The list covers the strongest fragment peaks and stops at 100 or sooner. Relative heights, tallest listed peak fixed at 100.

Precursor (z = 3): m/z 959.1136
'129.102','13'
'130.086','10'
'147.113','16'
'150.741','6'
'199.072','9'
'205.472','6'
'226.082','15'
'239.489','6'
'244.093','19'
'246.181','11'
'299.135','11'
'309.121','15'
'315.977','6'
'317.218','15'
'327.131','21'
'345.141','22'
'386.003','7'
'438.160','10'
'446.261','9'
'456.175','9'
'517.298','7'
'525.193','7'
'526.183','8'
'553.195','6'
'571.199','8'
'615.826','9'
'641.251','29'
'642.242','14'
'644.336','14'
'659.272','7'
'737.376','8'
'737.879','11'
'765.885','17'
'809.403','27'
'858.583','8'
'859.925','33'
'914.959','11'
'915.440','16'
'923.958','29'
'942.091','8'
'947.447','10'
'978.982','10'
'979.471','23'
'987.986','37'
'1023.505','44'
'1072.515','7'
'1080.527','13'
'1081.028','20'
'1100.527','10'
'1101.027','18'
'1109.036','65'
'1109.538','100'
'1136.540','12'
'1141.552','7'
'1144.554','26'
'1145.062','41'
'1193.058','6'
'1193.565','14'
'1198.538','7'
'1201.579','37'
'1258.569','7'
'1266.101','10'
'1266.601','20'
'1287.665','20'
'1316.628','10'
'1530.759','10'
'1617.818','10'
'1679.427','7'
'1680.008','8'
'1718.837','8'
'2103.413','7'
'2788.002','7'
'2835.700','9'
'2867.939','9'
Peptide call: ENTENAGNAQQTSGWGSAQERAAAEAVK
Reliability: 0.99
Modifications: none
Calculated monoisotopic mass: 2874.3129 Da
Error: +2.1 ppm
Intensity explained: 81%
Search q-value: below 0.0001
Protein: CLIP-associating protein isoform X1 (LOC113500354, A0A7E5W8E6)
Protein positions: 1263-1290
Species: Trichoplusia ni
Order not shown by the fragments: E1-N2, S17-A23
Fragment annotation: y(1)-H2O = 129.102 | y(1)-NH3 = 130.086 | y(1) = 147.113 | b(2)-H2O = 226.082 | b(2) = 244.093 | y(2) = 246.181 | y(3) = 317.218 | b(3)-H2O = 327.131 | b(3) = 345.141 | y(4) = 446.261 | b(4)-H2O = 456.175 | y(5) = 517.298 | b(5)-NH3 = 571.199 | y(12)^2 = 615.826 | b(6)-H2O = 641.251 | b(6)-NH3 = 642.242 | y(13)^2 = 644.336 | y(14)^2 = 737.376 | y(14)^2 M+1 = 737.879 | y(15)^2 = 765.885 | y(16)^2 = 809.403 | y(17)^2 = 859.925 | y(18)-H2O^2 = 914.959 | y(18)-NH3^2 = 915.440 | y(18)^2 = 923.958 | y(19)-H2O^2 = 978.982 | y(19)-NH3^2 = 979.471 | y(19)^2 = 987.986 | y(20)^2 = 1023.505 | y(21)^2 = 1080.527 | y(21)^2 M+1 = 1081.028 | y(22)-NH3^2 = 1100.527 | y(22)-NH3^2 M+1 = 1101.027 | y(22)^2 = 1109.036 | y(22)^2 M+1 = 1109.538 | y(23)^2 = 1144.554 | y(23)^2 M+1 = 1145.062 | y(24)-NH3^2 = 1193.058 | y(24)-NH3^2 M+1 = 1193.565 | y(24)^2 = 1201.579 | y(25)^2 = 1266.101 | y(25)^2 M+1 = 1266.601 | y(13) = 1287.665 | y(26)^2 = 1316.628 | y(15) = 1530.759 | y(17) = 1718.837

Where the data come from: The sample was taken from Trichoplusia ni. Sample conditions: strain: High Five cells; material: purified recombinant human UBR4/KCMF1/CALM1 complex with copurified insect proteins; extract: HisTrap affinity and size-exclusion purification. Proteins were cut into peptides with trypsin. Instrument = Orbitrap Exploris 480; fragmentation = HCD.